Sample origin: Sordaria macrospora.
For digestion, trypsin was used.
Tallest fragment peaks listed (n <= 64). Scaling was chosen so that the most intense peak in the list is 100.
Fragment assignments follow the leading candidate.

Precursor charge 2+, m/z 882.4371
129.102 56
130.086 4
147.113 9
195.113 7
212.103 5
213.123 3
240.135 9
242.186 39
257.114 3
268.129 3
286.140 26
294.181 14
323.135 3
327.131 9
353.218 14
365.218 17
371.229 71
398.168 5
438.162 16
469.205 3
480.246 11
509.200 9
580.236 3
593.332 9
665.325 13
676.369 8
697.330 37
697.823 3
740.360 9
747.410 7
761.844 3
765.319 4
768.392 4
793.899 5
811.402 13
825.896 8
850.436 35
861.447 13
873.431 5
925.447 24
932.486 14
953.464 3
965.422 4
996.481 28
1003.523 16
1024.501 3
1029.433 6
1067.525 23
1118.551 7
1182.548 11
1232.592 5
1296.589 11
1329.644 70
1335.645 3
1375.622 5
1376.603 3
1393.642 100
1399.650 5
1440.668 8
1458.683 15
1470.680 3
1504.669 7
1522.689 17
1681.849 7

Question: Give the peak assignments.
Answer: 147.113: y1+ | 294.181: y2+ | 365.218: y3+ | 480.246: y4+ | 593.332: y5+ | 740.360: y6+ | 811.402: y7+ | 925.447: y8+ | 996.481: y9+ | 1067.525: y10+ | 1182.548: y11+ | 1296.589: y12+ | 1393.642: y13+ | 697.330: y13++ | 1522.689: y14+ | 761.844: y14++ | 825.896: y15++ | 242.186: b2+ | 371.229: b3+ | 768.392: b7+ | 953.464: b9+ | 1024.501: b10+ | 1399.650: b13+ | 1470.680: b14+ | 129.102: y1-H2O+ | 130.086: y1-NH3+ | 676.369: y6-CH4SO+ | 861.447: y8-CH4SO+ | 932.486: y9-CH4SO+ | 1003.523: y10-CH4SO+ | 1118.551: y11-CH4SO+ | 1232.592: y12-CH4SO+ | 1329.644: y13-CH4SO+ | 1375.622: y13-H2O+ | 1376.603: y13-NH3+ | 665.325: y13-CH4SO++ | 1458.683: y14-CH4SO+ | 1504.669: y14-H2O+ | 793.899: y15-CH4SO++ | 353.218: b3-H2O+ | 850.436: precursor-CH4SO++ | 873.431: precursor-H2O++ | 212.103: int(PN) | 327.131: int(PND) | 398.168: int(PNDA) | 469.205: int(PNDAA)

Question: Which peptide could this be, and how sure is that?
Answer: LKEPNDAANAM(+15.99)LDAFK
Probability: 0.99

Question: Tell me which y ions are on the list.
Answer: y1, y2, y3, y4, y5, y6, y7, y8, y9, y10, y11, y12, y13, y14 and y15.